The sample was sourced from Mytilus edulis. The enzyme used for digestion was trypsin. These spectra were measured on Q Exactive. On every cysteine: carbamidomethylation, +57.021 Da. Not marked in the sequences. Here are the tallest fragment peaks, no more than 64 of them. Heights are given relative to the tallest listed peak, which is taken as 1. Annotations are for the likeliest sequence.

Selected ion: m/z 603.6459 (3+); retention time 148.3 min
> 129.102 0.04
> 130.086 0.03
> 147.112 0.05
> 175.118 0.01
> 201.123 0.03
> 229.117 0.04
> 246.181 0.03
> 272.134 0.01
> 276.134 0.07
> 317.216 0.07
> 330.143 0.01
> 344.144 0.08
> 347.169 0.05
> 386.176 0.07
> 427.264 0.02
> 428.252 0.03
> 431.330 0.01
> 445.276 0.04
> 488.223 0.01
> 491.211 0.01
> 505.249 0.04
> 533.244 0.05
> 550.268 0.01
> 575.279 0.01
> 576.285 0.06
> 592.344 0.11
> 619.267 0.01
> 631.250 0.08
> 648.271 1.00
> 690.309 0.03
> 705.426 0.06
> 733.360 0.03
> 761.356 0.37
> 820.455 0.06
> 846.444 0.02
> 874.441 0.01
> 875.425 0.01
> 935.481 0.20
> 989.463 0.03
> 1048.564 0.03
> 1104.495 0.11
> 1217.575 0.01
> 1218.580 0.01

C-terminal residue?
Lysine [K].

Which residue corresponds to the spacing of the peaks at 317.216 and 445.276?
Observed difference: 128.060. Matching residue: glutamine (Q). Residue mass: 128.059.

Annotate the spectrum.
648.271 is b5, 761.356 is b6, 935.481 is y8, 592.344 is y5, 1104.495 is b9, 344.144 is int IDD, 631.250 is b5-NH3, 386.176 is b3, 276.134 is int FQ, 317.216 is y3, 820.455 is y7, 705.426 is y6, 533.244 is b4, 347.169 is int FQA, 147.112 is y1, 129.102 is y1-H2O, 445.276 is y4, 505.249 is a4, 229.117 is int DI, 201.123 is int DI-CO, 428.252 is y4-NH3, 989.463 is b8, 130.086 is y1-NH3, 733.360 is a6, 246.181 is y2, 1048.564 is y9, 427.264 is y4-H2O, 846.444 is a7, 874.441 is b7, 491.211 is int DDLF, 272.134 is b2, 1218.580 is b10 isotope, 1217.575 is b10

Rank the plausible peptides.
RDNFDIIDDLFQAVK (firm)

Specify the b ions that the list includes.
b2, b3, b4, b5, b6, b7, b8, b9 and b10.

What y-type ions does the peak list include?
y1, y2, y3, y4, y5, y6, y7, y8 and y9.